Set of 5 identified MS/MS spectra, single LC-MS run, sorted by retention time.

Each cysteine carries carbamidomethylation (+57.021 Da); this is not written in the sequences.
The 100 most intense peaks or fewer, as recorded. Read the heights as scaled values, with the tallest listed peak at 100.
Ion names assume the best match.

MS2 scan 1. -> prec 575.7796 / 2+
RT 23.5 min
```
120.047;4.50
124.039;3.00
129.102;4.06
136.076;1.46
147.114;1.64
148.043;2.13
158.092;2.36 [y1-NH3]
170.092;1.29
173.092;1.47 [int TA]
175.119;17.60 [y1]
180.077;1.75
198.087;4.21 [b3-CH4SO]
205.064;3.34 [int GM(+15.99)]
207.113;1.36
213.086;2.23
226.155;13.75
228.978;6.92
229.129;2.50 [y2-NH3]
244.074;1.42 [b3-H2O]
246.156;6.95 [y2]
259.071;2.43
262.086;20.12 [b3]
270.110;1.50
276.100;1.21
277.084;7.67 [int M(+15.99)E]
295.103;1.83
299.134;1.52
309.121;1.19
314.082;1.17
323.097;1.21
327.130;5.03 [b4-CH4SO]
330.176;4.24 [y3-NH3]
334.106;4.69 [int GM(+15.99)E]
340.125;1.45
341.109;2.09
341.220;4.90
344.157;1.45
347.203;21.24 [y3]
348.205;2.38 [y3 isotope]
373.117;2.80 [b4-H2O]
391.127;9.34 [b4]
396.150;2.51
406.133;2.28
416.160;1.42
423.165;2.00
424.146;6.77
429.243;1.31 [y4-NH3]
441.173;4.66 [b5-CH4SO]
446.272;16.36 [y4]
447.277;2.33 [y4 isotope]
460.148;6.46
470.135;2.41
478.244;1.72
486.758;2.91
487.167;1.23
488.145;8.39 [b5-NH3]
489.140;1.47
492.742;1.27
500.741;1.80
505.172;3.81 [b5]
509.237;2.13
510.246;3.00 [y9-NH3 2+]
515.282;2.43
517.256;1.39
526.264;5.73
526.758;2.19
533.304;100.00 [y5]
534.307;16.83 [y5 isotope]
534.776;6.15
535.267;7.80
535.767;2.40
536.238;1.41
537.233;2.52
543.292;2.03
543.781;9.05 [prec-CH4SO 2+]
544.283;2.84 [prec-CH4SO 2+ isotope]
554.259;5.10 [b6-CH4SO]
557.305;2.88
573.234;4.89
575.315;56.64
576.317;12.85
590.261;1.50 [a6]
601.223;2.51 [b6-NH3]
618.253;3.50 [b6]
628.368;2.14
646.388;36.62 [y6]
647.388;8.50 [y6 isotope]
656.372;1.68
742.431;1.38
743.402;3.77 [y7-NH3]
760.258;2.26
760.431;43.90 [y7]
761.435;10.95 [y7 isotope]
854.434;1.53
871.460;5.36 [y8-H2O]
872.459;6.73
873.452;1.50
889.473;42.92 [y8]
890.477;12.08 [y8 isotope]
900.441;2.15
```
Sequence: GGM(+15.99)ENISVTAR (near certain)
Precursor neutral mass: 1149.545 Da | Order not shown by the fragments: G1-M3

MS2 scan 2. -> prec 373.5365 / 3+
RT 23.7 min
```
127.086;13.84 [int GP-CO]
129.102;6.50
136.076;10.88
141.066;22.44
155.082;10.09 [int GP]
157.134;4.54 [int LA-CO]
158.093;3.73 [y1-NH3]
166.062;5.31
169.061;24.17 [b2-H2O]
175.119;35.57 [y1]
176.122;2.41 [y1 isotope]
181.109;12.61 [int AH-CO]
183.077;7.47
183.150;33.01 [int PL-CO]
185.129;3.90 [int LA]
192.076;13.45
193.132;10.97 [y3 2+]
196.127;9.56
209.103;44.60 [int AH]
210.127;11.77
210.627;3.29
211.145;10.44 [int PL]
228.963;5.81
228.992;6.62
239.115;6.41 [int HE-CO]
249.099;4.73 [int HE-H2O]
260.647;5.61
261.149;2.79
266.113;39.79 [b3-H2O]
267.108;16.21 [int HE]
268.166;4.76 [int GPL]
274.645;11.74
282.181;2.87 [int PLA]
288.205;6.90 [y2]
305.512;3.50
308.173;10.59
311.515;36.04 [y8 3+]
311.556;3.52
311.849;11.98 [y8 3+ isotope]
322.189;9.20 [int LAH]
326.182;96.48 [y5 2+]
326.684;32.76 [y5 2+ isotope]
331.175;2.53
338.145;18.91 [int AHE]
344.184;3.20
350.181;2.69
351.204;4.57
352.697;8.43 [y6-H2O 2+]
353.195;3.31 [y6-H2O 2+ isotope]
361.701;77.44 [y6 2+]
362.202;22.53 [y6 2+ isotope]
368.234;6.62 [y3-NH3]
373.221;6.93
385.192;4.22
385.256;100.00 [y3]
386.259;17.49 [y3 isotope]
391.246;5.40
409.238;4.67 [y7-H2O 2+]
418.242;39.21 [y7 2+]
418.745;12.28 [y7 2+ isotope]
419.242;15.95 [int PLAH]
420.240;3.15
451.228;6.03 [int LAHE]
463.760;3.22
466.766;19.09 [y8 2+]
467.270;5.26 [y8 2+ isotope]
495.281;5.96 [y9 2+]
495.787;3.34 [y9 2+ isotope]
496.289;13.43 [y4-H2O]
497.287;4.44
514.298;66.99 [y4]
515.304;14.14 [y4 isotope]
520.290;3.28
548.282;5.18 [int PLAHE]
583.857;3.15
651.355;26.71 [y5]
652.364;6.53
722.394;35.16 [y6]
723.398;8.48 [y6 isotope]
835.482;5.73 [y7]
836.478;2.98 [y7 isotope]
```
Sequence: EGPLAHEPIR (near certain)
Precursor neutral mass: 1117.588 Da | Order not shown by the fragments: none

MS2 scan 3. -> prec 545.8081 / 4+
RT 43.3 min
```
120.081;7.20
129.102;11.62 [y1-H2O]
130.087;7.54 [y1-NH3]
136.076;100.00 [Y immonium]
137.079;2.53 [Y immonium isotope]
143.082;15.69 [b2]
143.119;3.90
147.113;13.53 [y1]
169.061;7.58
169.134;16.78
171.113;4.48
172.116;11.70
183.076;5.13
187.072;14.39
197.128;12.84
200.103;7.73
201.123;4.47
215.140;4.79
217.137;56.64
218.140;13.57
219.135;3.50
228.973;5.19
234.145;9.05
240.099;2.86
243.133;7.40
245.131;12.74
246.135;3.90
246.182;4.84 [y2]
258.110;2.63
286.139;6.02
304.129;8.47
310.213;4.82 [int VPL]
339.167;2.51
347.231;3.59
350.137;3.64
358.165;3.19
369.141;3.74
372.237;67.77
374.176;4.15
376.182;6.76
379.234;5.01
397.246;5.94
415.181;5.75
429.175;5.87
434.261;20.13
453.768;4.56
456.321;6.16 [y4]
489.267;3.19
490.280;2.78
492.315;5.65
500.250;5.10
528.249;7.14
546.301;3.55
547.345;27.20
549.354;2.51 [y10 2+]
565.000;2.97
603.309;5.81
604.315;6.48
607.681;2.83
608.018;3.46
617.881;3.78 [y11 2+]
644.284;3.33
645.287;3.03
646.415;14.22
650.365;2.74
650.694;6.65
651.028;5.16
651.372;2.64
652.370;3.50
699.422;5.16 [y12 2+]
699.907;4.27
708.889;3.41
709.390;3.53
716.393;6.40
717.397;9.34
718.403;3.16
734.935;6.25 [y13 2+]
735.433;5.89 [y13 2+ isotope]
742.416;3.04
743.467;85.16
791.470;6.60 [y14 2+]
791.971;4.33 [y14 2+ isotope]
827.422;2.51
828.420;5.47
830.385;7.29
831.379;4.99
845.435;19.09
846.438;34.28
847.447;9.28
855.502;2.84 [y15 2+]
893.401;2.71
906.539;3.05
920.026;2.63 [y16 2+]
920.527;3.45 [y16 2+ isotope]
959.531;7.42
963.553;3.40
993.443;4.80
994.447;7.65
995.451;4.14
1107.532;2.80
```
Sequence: AAAQEQLAYHATKLEVPLVK (near certain)
Precursor neutral mass: 2179.203 Da | Order not shown by the fragments: A3-Q4, A11-V16, P17-L18

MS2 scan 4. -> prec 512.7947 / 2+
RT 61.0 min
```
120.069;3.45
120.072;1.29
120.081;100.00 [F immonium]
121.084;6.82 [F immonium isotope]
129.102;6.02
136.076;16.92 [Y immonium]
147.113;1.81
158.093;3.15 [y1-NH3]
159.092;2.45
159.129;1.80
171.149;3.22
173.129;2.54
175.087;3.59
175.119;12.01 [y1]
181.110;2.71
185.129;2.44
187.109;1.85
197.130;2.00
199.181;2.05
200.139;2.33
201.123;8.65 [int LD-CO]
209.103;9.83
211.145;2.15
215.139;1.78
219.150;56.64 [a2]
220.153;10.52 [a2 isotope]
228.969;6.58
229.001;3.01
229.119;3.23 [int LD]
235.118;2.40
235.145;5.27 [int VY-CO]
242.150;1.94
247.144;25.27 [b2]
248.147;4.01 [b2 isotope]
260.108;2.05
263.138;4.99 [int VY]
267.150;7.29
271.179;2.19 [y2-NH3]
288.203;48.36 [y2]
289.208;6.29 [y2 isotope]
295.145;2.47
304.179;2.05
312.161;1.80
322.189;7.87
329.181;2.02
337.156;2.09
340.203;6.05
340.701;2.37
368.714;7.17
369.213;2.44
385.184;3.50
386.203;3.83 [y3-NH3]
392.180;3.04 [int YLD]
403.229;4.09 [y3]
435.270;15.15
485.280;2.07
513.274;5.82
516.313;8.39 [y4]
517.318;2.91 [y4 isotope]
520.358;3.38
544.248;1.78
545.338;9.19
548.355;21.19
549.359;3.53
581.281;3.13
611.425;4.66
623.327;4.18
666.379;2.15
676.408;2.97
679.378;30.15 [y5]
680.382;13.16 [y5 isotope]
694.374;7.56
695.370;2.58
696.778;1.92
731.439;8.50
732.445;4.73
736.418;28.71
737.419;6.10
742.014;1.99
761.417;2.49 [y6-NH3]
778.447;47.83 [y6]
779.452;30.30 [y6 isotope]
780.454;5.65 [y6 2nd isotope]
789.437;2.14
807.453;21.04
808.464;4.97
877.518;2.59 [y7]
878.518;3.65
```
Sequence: FVVYLDLR (near certain)
Precursor neutral mass: 1023.575 Da | Order not shown by the fragments: none

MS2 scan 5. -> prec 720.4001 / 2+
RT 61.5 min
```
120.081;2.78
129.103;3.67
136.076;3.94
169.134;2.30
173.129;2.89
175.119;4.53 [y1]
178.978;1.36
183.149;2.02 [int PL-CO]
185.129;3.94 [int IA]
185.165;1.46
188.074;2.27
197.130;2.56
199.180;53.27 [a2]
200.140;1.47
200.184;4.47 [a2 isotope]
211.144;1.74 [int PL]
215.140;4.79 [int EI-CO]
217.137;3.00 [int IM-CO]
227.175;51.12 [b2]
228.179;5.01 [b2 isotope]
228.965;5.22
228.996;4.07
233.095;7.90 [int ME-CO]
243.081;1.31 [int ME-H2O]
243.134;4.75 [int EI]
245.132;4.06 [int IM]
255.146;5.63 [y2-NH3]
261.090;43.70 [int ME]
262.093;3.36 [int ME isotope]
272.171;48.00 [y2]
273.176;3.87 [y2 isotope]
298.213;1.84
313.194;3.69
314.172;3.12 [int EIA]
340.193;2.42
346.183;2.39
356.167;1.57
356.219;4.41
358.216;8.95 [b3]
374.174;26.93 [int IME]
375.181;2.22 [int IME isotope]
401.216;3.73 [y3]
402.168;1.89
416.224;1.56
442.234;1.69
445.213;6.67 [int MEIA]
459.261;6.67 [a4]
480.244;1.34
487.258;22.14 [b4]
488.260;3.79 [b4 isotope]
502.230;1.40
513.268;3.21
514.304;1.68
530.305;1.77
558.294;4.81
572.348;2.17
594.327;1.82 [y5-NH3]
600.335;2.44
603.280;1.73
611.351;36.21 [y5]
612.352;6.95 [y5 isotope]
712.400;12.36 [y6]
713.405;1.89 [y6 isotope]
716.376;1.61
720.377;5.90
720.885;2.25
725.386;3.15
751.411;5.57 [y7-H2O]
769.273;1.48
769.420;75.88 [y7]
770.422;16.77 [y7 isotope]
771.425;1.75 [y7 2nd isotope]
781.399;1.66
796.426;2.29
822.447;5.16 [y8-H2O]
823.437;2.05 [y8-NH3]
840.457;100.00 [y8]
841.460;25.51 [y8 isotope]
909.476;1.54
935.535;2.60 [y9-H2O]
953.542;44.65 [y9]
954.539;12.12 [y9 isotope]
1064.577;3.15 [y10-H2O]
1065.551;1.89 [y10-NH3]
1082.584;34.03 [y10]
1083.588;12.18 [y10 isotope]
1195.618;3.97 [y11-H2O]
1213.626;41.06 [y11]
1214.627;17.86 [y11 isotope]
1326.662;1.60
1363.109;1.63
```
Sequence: LIMEIAGTPLEPR (near certain)
Precursor neutral mass: 1438.786 Da | Order not shown by the fragments: P9-L10

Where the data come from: Sample conditions: organism: Metallosphaera javensis and Candidatus Micrarchaeota ARM-1; material: whole cells; treatment: co-culture with symbiont ARM-1. Proteins were proteolysed with trypsin. Spectra were recorded on Orbitrap Exploris 480 using HCD fragmentation.